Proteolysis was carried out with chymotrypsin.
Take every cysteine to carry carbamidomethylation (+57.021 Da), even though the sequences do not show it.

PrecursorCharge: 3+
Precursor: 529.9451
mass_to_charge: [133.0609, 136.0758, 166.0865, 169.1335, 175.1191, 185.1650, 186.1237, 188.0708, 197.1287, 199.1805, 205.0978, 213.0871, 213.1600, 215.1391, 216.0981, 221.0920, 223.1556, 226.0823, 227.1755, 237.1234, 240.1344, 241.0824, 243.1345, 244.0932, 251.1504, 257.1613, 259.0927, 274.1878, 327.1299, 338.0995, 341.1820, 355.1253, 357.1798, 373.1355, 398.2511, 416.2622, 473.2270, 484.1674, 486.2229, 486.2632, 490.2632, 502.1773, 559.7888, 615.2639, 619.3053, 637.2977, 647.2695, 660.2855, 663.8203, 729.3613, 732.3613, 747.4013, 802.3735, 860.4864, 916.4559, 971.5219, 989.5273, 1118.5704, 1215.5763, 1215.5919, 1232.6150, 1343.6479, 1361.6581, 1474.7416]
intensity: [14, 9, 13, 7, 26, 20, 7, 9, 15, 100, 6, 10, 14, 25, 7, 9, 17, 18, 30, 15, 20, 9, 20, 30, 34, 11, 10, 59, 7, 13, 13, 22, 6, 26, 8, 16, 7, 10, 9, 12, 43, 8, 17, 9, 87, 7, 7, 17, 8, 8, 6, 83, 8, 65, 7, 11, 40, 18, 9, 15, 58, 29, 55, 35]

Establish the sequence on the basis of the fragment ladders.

For precursor m/z 529.9451 and charge 3+: neutral mass 1586.813 Da.

y series, read from the C-terminus, starting from water plus a proton (19.018):
y1 175.1191: +156.1013 = R
y2 274.1878: +99.0687 = V
y4 490.2632: +216.0754 = a gap, perhaps D + T, or E + S
y5 619.3053: +129.0421 = E
y6 747.4013: +128.0960 = K
y7 860.4864: +113.0851 = L/I
y8 989.5273: +129.0409 = E
y9 1118.5704: +129.0431 = E
y10 1232.6150: +114.0446 = N
y11 1361.6581: +129.0431 = E
y12 1474.7416: +113.0835 = L/I
How far from the last y ion to MH+? 113.08 = L/I

Result: LLENEELKE[216.0754]VR, incomplete where a mass is shown. L = Leu or Ile.

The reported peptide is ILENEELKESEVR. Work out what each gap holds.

SE weighs 216.075, for the gap of 216.0754.
Total: 1586.815 Da calculated, 1586.813 Da from the precursor.

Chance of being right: 0.99
Ions assigned: 175.1191 y1, 199.1805 a2, 215.1391 internal LE-CO, 216.0981 internal EN-CO, 226.0823 internal EN-H2O, 227.1755 b2, 237.1234 y4-NH3(2+), 241.0824 internal EE-H2O, 243.1345 internal LE, 244.0932 internal EN, 257.1613 y2-NH3, 259.0927 internal EE, 274.1878 y2, 355.1253 internal ENE-H2O, 357.1798 internal LEN, 373.1355 internal ENE, 486.2229 internal LENE, 486.2632 y8-H2O(2+), 490.2632 y4, 502.1773 internal ENEE, 559.7888 y9(2+), 619.3053 y5, 729.3613 y12-NH3(2+), 747.4013 y6, 860.4864 y7, 971.5219 y8-H2O, 989.5273 y8, 1118.5704 y9, 1215.5919 y10-NH3, 1232.6150 y10, 1343.6479 y11-H2O, 1361.6581 y11, 1474.7416 y12